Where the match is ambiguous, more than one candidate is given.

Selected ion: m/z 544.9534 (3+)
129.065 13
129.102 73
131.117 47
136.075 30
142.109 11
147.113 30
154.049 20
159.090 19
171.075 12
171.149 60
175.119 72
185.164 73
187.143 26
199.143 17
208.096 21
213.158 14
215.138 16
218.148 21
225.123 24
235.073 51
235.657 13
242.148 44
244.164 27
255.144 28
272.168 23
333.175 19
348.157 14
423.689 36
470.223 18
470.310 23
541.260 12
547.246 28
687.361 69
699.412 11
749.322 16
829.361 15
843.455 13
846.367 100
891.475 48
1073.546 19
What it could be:
- LVSM[Oxidation]ITEGVPEKDAK (very strong, 99%)
Molecular formula: C70H121N17O25S; Theoretical neutral mass: 1631.8440 Da; Error: -3.5 ppm; Bond coverage: 7 of 14; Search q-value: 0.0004; Protein match: ATP citrate lyase, alpha subunit (aclA, A0A0K2G940); Residues the ladder does not order: L1-V2, S3-I5, T6-E7, G8-V9, P10-K12
Fragment annotation: y1-H2O 129.102, a2 185.164, y6 687.361, y1 147.113, y2 218.148, y3 333.175, y10 1073.546, internal-PEKD 470.223, b2 213.158, internal-SM[Oxidation]I 348.157, y8 843.455, internal-PEKDA 541.260

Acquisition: The sample was taken from Nitrospira moscoviensis. The enzyme used for digestion was trypsin. Measured on Q Exactive.